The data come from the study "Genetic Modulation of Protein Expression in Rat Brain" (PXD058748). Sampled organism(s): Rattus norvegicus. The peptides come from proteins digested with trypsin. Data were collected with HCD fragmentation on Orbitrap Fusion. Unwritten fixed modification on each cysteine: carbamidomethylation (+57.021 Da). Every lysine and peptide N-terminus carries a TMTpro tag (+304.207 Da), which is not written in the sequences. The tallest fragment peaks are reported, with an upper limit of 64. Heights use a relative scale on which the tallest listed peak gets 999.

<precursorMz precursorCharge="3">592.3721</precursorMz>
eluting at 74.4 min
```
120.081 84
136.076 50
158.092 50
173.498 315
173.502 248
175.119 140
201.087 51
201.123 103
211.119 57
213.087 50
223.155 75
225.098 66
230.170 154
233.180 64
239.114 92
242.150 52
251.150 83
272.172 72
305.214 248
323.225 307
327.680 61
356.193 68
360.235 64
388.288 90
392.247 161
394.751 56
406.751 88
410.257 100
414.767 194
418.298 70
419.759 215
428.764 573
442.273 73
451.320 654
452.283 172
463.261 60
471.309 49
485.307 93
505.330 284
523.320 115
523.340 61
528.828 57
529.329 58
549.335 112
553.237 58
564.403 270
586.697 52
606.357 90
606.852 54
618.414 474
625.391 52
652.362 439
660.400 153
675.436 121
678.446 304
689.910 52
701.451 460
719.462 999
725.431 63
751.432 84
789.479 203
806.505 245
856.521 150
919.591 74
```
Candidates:
1. ITVTLGAHNIK (confidence 0.99)
Modifications: only the fixed ones | Molecular formula: C68[13C]14H141N17[15N]4O21 | Theoretical neutral mass: 1774.0962 Da | Precursor mass error: -1.0 ppm | Matched intensity: 38% | Precursor neutral mass: 1774.094 Da | Order not fixed by the main ion series: T2-V3, L5-H8
Fragment assignments:
int(LGA): 242.15
intact tag: 305.21
b1+: 418.30
y1+: 451.32
y7++: 528.83
y7++ M+1: 529.33
b8++: 549.34
y2+: 564.40
prec-NH3+++: 586.70
b9++: 606.36
b3+: 618.41
y3+: 678.45
b4-H2O+: 701.45
b4+: 719.46